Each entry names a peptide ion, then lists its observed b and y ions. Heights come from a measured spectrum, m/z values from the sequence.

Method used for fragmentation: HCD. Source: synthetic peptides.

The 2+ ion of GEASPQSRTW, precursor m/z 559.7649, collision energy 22
187.071 | 27 (b2)
205.097 | 10 (y1)
258.108 | 23 (b3)
306.145 | 6 (y2)
345.140 | 48 (b4)
387.698 | 65 (y6++)
431.214 | 26 (y7++)
442.193 | 2 (b5)
457.720 | 11 (b9++)
462.246 | 4 (y3)
466.733 | 22 (y8++)
531.254 | 2 (y9++)
549.278 | 10 (y4)
570.252 | 3 (b6)
657.284 | 2 (b7)
677.337 | 5 (y5)
774.389 | 100 (y6)
813.385 | 5 (b8)
861.421 | 23 (y7)
914.433 | 11 (b9)
932.458 | 16 (y8)

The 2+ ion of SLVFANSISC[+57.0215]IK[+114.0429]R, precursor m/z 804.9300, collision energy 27
175.119 | 24 (y1)
201.123 | 55 (b2)
300.192 | 61 (b3)
417.257 | 19 (y2)
447.260 | 17 (b4)
518.297 | 12 (b5)
530.341 | 7 (y3)
546.285 | 5 (y8++)
581.803 | 7 (y9++)
632.340 | 6 (b6)
655.338 | 41 (y10++)
690.372 | 18 (y4)
704.872 | 30 (y11++)
777.404 | 95 (y5)
890.488 | 42 (y6)
977.520 | 57 (y7)
1091.563 | 100 (y8)
1162.600 | 83 (y9)
1309.668 | 57 (y10)
1408.737 | 9 (y11)

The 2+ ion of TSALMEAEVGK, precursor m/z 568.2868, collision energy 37
147.113 | 19 (y1)
189.087 | 54 (b2)
204.134 | 84 (y2)
260.124 | 58 (b3)
303.203 | 93 (y3)
373.208 | 7 (b4)
382.186 | 4 (y7++)
432.245 | 32 (y4)
503.282 | 58 (y5)
632.325 | 68 (y6)
763.365 | 100 (y7)
876.450 | 37 (y8)
947.487 | 26 (y9)
1034.519 | 5 (y10)

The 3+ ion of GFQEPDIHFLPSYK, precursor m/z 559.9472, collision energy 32
147.113 | 27 (y1)
205.097 | 37 (b2)
310.176 | 15 (y2)
333.156 | 10 (b3)
397.208 | 7 (y3)
446.240 | 35 (y7++)
462.198 | 4 (b4)
494.261 | 77 (y4)
502.782 | 35 (y8++)
560.295 | 12 (y9++)
607.345 | 24 (y5)
608.822 | 100 (y10++)
673.343 | 5 (y11++)
737.372 | 7 (y12++)
754.413 | 49 (y6)
766.364 | 2 (b13++)
891.472 | 35 (y7)
1004.556 | 9 (y8)
1119.583 | 3 (y9)
1216.636 | 23 (y10)

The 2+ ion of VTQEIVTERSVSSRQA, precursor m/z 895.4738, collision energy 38
201.123 | 20 (b2)
218.114 | 12 (y2)
329.182 | 26 (b3)
374.215 | 9 (y3)
445.744 | 46 (y8++)
458.225 | 100 (b4)
461.247 | 12 (y4)
510.265 | 8 (y9++)
548.279 | 23 (y5)
560.789 | 8 (y10++)
571.309 | 23 (b5)
572.304 | 5 (b10++)
610.323 | 12 (y11++)
647.347 | 14 (y6)
666.865 | 61 (y12++)
670.377 | 5 (b6)
731.386 | 10 (y13++)
734.379 | 41 (y7)
786.921 | 58 (b14++)
795.416 | 27 (y14++)
845.940 | 20 (y15++)
850.950 | 29 (b15++)
890.480 | 9 (y8)
1056.568 | 9 (b9)
1120.571 | 5 (y10)
1143.600 | 5 (b10)
1219.639 | 7 (y11)
1242.669 | 7 (b11)
1329.701 | 6 (b12)

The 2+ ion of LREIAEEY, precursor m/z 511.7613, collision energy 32
182.081 | 88 (y1)
270.192 | 5 (b2)
311.124 | 3 (y2)
356.703 | 1 (b6++)
399.235 | 11 (b3)
512.319 | 22 (b4)
583.356 | 43 (b5)
712.399 | 100 (b6)
841.441 | 76 (b7)

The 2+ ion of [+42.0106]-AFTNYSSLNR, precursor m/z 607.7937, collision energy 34
175.119 | 27 (y1)
261.123 | 42 (b2)
289.162 | 15 (y2)
362.171 | 15 (b3)
402.246 | 12 (y3)
476.214 | 6 (b4)
489.278 | 40 (y4)
576.310 | 100 (y5)
639.277 | 6 (b5)
739.373 | 77 (y6)
853.416 | 78 (y7)
954.464 | 43 (y8)
1101.532 | 3 (y9)

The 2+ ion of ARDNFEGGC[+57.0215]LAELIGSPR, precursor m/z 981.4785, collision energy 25
175.119 | 10 (y1)
228.146 | 15 (b2)
272.172 | 22 (y2)
343.172 | 51 (b3)
416.225 | 33 (y4)
457.215 | 8 (b4)
529.309 | 13 (y5)
596.264 | 8 (b11++)
642.393 | 65 (y6)
660.786 | 20 (b12++)
717.328 | 12 (b13++)
733.326 | 80 (b6)
771.436 | 12 (y7)
790.348 | 8 (b7)
842.473 | 16 (y8)
955.557 | 10 (y9)
1007.400 | 9 (b9)
1120.484 | 7 (b10)
1172.609 | 11 (y11)
1191.521 | 10 (b11)
1229.631 | 100 (y12)
1320.564 | 70 (b12)
1358.673 | 23 (y13)
1433.648 | 9 (b13)
1546.732 | 17 (b14)
1603.753 | 15 (b15)
1619.785 | 37 (y15)
1690.785 | 20 (b16)
1734.812 | 16 (y16)

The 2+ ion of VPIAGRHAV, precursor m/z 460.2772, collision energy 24
197.128 | 9 (b2)
310.213 | 3 (b3)
362.217 | 5 (y7++)
366.219 | 2 (b7++)
381.250 | 3 (b4)
401.738 | 9 (b8++)
410.743 | 100 (y8++)
539.305 | 7 (y5)
610.342 | 21 (y6)
723.426 | 20 (y7)
731.431 | 2 (b7)
820.479 | 6 (y8)

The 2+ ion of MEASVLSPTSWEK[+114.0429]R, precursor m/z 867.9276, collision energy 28
175.119 | 3 (y1)
261.090 | 15 (b2)
332.127 | 14 (b3)
417.257 | 6 (y2)
419.159 | 12 (b4)
509.259 | 4 (y7++)
518.228 | 11 (b5)
546.299 | 3 (y3)
552.775 | 6 (y8++)
609.317 | 2 (y9++)
631.312 | 5 (b6)
702.367 | 4 (y11++)
718.344 | 7 (b7)
732.379 | 5 (y4)
737.886 | 7 (y12++)
802.407 | 2 (y13++)
819.411 | 5 (y5)
920.458 | 2 (y6)
1017.511 | 100 (y7)
1104.543 | 95 (y8)
1217.627 | 70 (y9)
1316.696 | 12 (y10)
1403.728 | 8 (y11)
1474.765 | 3 (y12)

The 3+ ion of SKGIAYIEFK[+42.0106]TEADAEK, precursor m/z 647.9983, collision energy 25
147.113 | 13 (y1)
276.155 | 3 (y2)
347.193 | 4 (y3)
367.216 | 4 (b7++)
382.177 | 5 (y7++)
386.240 | 5 (b4)
431.737 | 4 (b8++)
457.277 | 5 (b5)
462.219 | 4 (y4)
467.230 | 13 (y8++)
533.257 | 18 (y5)
540.764 | 37 (y9++)
590.324 | 10 (b10++)
605.285 | 5 (y10++)
620.340 | 30 (b6)
640.848 | 3 (b11++)
661.827 | 5 (y11++)
662.299 | 31 (y6)
733.424 | 27 (b7)
763.347 | 100 (y7)
798.401 | 10 (b14++)
862.467 | 37 (b8)
933.452 | 29 (y8)
1009.535 | 12 (b9)
1080.521 | 18 (y9)
1179.641 | 4 (b10)
1209.563 | 5 (y10)